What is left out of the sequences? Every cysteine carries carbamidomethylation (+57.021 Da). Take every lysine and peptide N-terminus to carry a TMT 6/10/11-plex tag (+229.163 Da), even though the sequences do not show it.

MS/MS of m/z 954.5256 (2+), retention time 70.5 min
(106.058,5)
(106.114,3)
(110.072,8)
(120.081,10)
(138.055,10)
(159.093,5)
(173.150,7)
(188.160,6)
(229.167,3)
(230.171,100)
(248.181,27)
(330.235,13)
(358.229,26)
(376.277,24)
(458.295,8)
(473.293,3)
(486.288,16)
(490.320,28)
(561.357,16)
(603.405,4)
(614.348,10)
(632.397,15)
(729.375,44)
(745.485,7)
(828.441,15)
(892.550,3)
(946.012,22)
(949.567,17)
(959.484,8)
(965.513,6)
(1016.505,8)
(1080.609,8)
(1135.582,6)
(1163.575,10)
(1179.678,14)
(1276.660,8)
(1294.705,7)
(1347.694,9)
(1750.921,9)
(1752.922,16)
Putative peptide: QQQDVMGFLAANK
Certainty: 99%
Molecular formula: C78[13C]8H140N20[15N]2O24S
Explained intensity: 81%
Backbone bonds with an ion: 12 of 12
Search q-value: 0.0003
Protein match: SH3 domain-binding glutamic acid-rich-like protein 1 (SH3BGRL, A0A669F260)
Organism: Oreochromis niloticus
Residues whose order the peaks leave open: none
Peak identities: {"120.081": "imm F", "230.171": "cleaved tag", "330.235": "a1", "358.229": "b1", "376.277": "y1", "458.295": "a2", "473.293": "y2-NH3", "486.288": "b2", "490.320": "y2", "561.357": "y3", "614.348": "b3", "632.397": "y4", "729.375": "b4", "745.485": "y5", "828.441": "b5", "892.550": "y6", "946.012": "parent-NH3++", "949.567": "y7", "959.484": "b6", "1016.505": "b7", "1080.609": "y8", "1135.582": "a8", "1163.575": "b8", "1179.678": "y9", "1276.660": "b9", "1294.705": "y10", "1347.694": "b10"}

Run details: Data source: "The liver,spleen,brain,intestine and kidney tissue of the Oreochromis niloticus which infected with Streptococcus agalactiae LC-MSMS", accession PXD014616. The analysed material came from Oreochromis niloticus niloticus. Sample conditions: fraction: 5. The peptides come from proteins digested with trypsin. For these measurements the instrument was Q Exactive and fragmentation was done by HCD.